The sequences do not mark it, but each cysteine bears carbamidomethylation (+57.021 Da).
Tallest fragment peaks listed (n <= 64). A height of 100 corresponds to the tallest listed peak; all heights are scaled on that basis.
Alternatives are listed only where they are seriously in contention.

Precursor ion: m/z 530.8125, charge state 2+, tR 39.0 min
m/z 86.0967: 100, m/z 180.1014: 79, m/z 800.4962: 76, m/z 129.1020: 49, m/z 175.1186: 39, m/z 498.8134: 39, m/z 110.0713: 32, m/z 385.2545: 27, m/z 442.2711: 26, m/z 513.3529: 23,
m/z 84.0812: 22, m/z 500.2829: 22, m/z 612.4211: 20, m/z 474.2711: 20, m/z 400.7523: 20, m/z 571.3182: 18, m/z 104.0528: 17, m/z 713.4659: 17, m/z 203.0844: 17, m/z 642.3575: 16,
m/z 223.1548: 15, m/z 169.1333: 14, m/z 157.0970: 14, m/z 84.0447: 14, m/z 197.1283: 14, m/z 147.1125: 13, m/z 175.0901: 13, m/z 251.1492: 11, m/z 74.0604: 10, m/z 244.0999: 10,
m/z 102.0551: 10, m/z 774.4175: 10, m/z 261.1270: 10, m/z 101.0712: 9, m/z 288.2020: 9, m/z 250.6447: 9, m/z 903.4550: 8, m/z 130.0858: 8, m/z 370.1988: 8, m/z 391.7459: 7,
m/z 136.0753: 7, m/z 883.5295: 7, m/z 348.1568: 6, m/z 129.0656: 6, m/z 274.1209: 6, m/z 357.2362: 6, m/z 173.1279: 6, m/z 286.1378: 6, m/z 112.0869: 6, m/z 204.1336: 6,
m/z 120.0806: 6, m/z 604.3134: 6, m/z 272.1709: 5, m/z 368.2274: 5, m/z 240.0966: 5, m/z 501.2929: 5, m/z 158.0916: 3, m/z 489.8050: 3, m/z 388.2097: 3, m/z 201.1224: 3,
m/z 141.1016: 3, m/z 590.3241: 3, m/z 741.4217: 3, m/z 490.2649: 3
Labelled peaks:
175.1186 y1 +R
288.2020 y2 +L
385.2545 y3 +P
513.3529 y4 +K
612.4211 y5 +V
713.4659 y6 +T
357.2362 y6++
800.4962 y7 +S
400.7523 y7++
474.2711 y8++ +M(ox)
261.1270 b2 +LM(ox)
348.1568 b3 +S
158.0916 y1-NH3
368.2274 y3-NH3
391.7459 y7-H2O++
883.5295 y8-CH4SO
442.2711 y8-CH4SO++
197.1283 b2-CH4SO
498.8134 precursor-CH4SO++
173.1279 TV-CO internal
201.1224 TV internal
74.0604 T immonium
84.0812 K-NH3 immonium
86.0967 L/I immonium
104.0528 M immonium
112.0869 R-NH3 immonium
Top candidate: LM(ox)STVKPLR
Posterior probability: 99%
Chemical formula: C46H85N13O13S
Theoretical neutral mass: 1059.6111 Da
Mass error: -0.6 ppm
From protein: Zinc finger CCCH domain-containing protein 14 (Zc3h14, Q8BJ05)
Position in protein: 155-163
Precursor neutral mass: 1059.610 Da
Order taken from the database: none

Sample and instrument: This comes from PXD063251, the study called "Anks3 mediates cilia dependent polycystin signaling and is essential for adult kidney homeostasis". Sampled organism(s): Mus musculus. Proteins were cut into peptides with trypsin. The spectra were recorded on Q Exactive Plus.